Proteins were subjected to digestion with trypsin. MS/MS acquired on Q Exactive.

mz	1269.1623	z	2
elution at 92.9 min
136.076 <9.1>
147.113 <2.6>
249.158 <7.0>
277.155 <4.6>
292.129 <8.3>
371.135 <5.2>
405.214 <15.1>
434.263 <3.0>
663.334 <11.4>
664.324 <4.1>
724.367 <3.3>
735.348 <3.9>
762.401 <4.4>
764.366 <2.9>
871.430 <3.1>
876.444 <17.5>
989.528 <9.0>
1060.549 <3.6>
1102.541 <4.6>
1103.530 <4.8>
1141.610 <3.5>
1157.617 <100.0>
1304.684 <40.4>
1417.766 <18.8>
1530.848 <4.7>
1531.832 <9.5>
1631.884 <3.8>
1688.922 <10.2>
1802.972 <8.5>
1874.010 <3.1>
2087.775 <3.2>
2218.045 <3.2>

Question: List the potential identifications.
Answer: LYQMQANGTLLFPAINVNDSVTK
Match confidence: 99%
Other contenders: -

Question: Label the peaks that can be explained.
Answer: 147.11 [y1], 434.26 [y4], 663.33 [y6], 762.40 [y7], 876.44 [y8], 989.53 [y9], 1060.55 [y10], 1157.62 [y11], 1304.68 [y12], 1417.77 [y13], 1530.85 [y14], 1631.88 [y15], 1688.92 [y16], 1802.97 [y17], 1874.01 [y18], 277.16 [b2], 405.21 [b3], 664.32 [b5], 735.35 [b6], 1102.54 [b10-H2O], 1103.53 [b10-NH3], 249.16 [a2], 292.13 [YQ internal], 136.08 [imm Y]

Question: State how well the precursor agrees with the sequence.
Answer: Error in ppm: +4.1 (calculated m/z 1269.1571).

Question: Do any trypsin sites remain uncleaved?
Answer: No site was missed.

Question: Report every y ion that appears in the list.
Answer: y1, y4, y6, y7, y8, y9, y10, y11, y12, y13, y14, y15, y16, y17 and y18.

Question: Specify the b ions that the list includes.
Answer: b2, b3, b5 and b6.